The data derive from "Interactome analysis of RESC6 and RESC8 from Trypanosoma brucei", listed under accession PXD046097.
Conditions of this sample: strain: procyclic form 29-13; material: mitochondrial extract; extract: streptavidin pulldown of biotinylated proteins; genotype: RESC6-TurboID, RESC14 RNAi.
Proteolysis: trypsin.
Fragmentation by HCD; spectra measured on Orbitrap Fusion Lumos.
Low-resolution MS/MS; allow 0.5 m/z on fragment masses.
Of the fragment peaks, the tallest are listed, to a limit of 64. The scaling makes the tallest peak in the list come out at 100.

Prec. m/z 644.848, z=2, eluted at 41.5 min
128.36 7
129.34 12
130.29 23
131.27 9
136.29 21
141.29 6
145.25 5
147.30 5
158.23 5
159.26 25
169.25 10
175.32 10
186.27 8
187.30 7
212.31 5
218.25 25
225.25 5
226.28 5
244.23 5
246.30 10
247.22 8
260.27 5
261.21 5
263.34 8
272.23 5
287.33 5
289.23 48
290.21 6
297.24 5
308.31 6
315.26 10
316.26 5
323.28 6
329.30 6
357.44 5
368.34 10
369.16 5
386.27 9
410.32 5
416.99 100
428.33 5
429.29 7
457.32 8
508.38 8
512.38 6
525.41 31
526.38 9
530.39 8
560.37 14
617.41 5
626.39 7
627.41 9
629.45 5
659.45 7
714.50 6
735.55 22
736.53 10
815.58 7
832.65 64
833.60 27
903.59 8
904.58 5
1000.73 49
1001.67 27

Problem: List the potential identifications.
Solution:
1) C[+57.0215]GAPAPPLPPGVR, probability 99%

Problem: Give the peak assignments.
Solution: 175.32 [y1], 428.33 [y4], 525.41 [y5], 735.55 [y7], 832.65 [y8], 416.99 [y8(2+)], 903.59 [y9], 1000.73 [y10], 218.25 [b2], 289.23 [b3], 386.27 [b4], 457.32 [b5], 158.23 [y1-17], 410.32 [y4-18], 508.38 [y5-17], 815.58 [y8-17], 261.21 [a3], 429.29 [a5], 368.34 [b4-18 or y7(2+)], 526.38 [y5 M+1], 736.53 [y7 M+1], 833.60 [y8 M+1], 904.58 [y9 M+1], 1001.67 [y10 M+1]

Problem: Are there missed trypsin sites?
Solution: None.

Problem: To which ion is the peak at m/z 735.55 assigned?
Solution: The annotation at m/z 735.55 is y7, which stands for the last 7 residues (PLPPGVR), charge 1+.